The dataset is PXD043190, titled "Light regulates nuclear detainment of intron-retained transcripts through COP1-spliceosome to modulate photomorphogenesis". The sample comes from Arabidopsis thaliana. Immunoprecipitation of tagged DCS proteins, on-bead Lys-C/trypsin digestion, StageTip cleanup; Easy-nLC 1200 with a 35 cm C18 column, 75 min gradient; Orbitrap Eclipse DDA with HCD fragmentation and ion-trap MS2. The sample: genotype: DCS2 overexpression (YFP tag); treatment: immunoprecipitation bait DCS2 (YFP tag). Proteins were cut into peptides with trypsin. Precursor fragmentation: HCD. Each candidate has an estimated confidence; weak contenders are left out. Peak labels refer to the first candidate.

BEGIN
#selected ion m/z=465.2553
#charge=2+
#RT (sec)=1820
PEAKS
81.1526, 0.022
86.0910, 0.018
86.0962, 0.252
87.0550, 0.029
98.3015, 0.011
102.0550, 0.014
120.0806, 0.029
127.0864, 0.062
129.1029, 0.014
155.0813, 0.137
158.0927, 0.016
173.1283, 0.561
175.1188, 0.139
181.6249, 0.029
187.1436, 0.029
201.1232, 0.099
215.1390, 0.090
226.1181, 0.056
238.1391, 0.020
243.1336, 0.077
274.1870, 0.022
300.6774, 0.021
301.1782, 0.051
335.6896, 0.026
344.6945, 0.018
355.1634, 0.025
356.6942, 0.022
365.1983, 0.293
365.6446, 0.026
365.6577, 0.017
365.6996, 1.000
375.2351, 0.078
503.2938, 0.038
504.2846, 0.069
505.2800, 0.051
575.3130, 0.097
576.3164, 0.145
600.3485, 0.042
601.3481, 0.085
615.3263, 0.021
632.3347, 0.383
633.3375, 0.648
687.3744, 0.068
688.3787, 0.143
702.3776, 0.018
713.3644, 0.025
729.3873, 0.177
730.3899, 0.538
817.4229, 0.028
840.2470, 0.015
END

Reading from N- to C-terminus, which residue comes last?
Arginine, R.

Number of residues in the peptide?
It contains 9 residues.

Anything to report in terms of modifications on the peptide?
No, there is none to report.

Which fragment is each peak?
m/z 175.1188: y1
m/z 274.1870: y2
m/z 375.2351: y3
m/z 575.3130: y5
m/z 632.3347: y6
m/z 729.3873: y7
m/z 365.1983: y7^2
m/z 201.1232: b2
m/z 158.0927: y1-17
m/z 173.1283: a2
m/z 226.1181: internal PGA
m/z 355.1634: internal PGAE
m/z 86.0962: imm(L/I)
m/z 102.0550: imm(E)

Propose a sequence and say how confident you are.
SLPGAETVR (0.99)

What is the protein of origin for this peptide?
Uncharacterized protein (At2g36885, A0A178VR20), residues 96 to 104.